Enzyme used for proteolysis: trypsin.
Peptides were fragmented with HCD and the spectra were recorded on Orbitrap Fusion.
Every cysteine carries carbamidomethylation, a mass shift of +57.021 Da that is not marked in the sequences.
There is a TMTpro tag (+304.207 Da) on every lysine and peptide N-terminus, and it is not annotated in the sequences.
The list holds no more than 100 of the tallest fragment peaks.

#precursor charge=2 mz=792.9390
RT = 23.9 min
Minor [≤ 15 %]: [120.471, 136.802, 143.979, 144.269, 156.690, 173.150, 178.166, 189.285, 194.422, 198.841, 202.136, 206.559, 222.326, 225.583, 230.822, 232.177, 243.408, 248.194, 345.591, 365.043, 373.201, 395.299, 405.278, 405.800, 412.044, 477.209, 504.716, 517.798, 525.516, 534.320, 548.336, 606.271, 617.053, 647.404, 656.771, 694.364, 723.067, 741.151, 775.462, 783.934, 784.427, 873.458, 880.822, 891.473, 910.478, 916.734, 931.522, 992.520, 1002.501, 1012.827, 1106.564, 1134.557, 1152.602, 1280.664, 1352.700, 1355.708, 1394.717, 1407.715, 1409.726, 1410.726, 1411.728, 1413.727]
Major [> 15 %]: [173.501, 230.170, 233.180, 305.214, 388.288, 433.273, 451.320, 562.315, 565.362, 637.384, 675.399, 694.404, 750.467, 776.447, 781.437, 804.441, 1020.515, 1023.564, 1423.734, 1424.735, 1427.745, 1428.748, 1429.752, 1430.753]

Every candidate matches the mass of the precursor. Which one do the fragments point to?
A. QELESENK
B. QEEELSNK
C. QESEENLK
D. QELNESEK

Result: A, QELESENK. Matched b and y fragment ions: 14 for A, 8 for B, 6 for C and 8 for D.

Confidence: near certain
Explained peaks: {"305.214": "intact tag", "405.278": "a1", "433.273": "b1", "451.320": "y1", "534.320": "a2", "548.336": "y2-NH3", "562.315": "b2", "565.362": "y2", "647.404": "a3", "675.399": "b3", "694.404": "y3", "776.447": "a4", "781.437": "y4", "783.934": "precursor-H2O++", "784.427": "precursor-NH3++", "804.441": "b4", "873.458": "b5-H2O", "891.473": "b5", "910.478": "y5", "992.520": "a6", "1002.501": "b6-H2O", "1020.515": "b6", "1023.564": "y6", "1106.564": "a7", "1134.557": "b7", "1152.602": "y7"}